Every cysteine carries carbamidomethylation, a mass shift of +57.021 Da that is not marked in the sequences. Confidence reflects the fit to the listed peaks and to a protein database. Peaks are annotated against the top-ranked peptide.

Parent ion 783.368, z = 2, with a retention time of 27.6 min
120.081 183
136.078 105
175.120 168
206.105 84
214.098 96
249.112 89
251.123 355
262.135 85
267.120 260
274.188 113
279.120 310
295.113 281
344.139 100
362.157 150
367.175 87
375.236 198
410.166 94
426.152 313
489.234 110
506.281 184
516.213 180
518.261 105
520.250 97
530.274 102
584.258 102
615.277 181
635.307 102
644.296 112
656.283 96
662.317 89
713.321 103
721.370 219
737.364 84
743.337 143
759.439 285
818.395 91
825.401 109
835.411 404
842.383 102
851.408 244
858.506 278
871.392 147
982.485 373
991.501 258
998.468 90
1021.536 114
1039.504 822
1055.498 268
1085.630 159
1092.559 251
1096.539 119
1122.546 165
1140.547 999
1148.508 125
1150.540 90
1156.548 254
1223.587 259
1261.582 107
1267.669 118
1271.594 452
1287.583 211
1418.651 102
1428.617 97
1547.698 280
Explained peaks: 1140.55 y10, 1039.50 y9, 835.41 y7, 982.49 y8, 251.12 a2, 426.15 b3, 279.12 b2, 295.11 internal FM(ox), 267.12 internal FM(ox)-CO, 1223.59 y11-CH4SO, 721.37 y6, 1287.58 y11, 375.24 y3, 506.28 y4, 120.08 F immonium, 175.12 y1, 1122.55 y10-H2O, 362.16 b3-CH4SO, 274.19 y2, 644.30 y11++, 520.25 y9++, 818.40 y7-NH3
Sequence: MFM(ox)TGFNSQMTVR
Conf.: 0.50
Not ruled out: M(ox)FMTGFNSQMTVR (prob. 0.50)
These differ only in where the modification sits.
Protein: SprA (sprA, Q5I6C7); Location: 1241-1253; Organism: Flavobacterium johnsoniae

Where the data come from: Organism: Flavobacterium johnsoniae UW101. Conditions of this sample: strain: UW101. The digestion used trypsin. The instrument in this experiment was TripleTOF 5600.